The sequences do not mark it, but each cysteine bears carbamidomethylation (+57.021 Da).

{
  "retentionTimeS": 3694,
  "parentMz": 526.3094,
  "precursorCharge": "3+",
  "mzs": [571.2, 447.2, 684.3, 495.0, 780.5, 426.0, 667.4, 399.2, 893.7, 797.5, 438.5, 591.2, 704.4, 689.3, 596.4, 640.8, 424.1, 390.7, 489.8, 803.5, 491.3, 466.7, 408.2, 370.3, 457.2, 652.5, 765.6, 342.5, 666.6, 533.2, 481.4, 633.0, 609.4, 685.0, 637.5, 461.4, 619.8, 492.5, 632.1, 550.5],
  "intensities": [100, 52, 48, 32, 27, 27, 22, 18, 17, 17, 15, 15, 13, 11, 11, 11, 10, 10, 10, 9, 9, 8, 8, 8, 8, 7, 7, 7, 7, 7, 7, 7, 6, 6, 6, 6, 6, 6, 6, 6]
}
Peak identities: 408.2 y3 +CTK, 571.2 y4 +Y, 684.3 y5 +L, 797.5 y6 +L, 399.2 y6++, 370.3 b3 +KLQ, 457.2 b4 +S, 667.4 b6 +PI, 780.5 b7 +I, 893.7 b8 +L, 447.2 b8++, 438.5 b8-H2O++, 495.0 b9-H2O++
First choice: KLQSPIILLYCTK - 99%
Modifications: only the fixed ones; Elemental formula: C73H125N17O19S; Monoisotopic mass: 1575.9058 Da; Error: +0.3 ppm; Matched intensity: 61%; Bonds covered: 7 of 12; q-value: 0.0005; Residues whose order the peaks leave open: K1-Q3, P5-I6, C11-K13

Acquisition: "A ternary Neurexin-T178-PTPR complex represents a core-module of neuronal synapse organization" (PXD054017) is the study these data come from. The study covers Mus musculus and Rattus norvegicus. Brain or neuron membrane fractions solubilized in CL-91, affinity-purified, run briefly on SDS-PAGE, lanes cut in two sections, in-gel trypsin digest; nanoLC C18, acetic acid/acetonitrile gradient, Orbitrap Elite (CID top10) or Q Exactive HF-X (HCD top25), positive mode. Conditions of this sample: material: brain membrane fraction; treatment: affinity purification with anti-NRX1A; method: Orbitrap Elite, CID top10. Peptides were produced with trypsin as the protease. MS/MS fragmentation: CID. Fragment tolerance: 0.5 m/z.